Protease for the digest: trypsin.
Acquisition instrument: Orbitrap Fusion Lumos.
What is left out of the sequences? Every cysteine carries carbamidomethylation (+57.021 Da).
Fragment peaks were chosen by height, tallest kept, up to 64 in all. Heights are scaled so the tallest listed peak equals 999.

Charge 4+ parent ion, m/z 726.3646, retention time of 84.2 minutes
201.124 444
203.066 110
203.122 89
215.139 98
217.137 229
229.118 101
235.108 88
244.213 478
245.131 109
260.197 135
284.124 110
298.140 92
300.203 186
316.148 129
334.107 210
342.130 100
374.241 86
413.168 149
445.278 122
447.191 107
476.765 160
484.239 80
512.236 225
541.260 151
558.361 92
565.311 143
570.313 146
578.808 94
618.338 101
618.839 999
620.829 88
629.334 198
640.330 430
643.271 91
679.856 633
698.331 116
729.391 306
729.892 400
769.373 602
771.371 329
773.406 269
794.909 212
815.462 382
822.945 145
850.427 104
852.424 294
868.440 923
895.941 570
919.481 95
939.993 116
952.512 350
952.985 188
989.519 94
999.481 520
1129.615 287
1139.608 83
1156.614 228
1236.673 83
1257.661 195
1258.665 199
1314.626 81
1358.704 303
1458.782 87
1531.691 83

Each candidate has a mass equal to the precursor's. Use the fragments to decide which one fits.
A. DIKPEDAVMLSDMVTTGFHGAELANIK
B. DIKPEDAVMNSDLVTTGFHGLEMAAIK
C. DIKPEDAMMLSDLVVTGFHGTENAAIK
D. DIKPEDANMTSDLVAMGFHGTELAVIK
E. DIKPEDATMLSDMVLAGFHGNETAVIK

Choice A, DIKPEDAVMLSDMVTTGFHGAELANIK. b and y ions matched in the spectrum: 23 for A, 6 for B, 4 for C, 4 for D and 4 for E.

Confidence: 99%
Annotation: y2 = 260.197, y3 = 374.241, y4 = 445.278, y5 = 558.361, y8 = 815.462, y9 = 952.512, y9²⁺ = 476.765, y11 = 1156.614, y11²⁺ = 578.808, y12 = 1257.661, y12²⁺ = 629.334, y13 = 1358.704, y13²⁺ = 679.856, y14²⁺ = 729.391, y15²⁺ = 794.909, y16²⁺ = 852.424, y17²⁺ = 895.941, b2 = 229.118, b6 = 698.331, b7 = 769.373, b8 = 868.440, b9 = 999.481, b12 = 1314.626, b8-H2O = 850.427, a2 = 201.124, int. SD = 203.066, int. ML-CO = 217.137, int. ML = 245.131, int. LSD-H2O = 298.140, int. LSD = 316.148, int. SDM = 334.107, int. PED = 342.130, int. PEDA = 413.168, int. MLSD = 447.191, int. PEDAV = 512.236, int. PEDAVM = 643.271, y14²⁺ iso1 = 729.892, y12 iso1 = 1258.665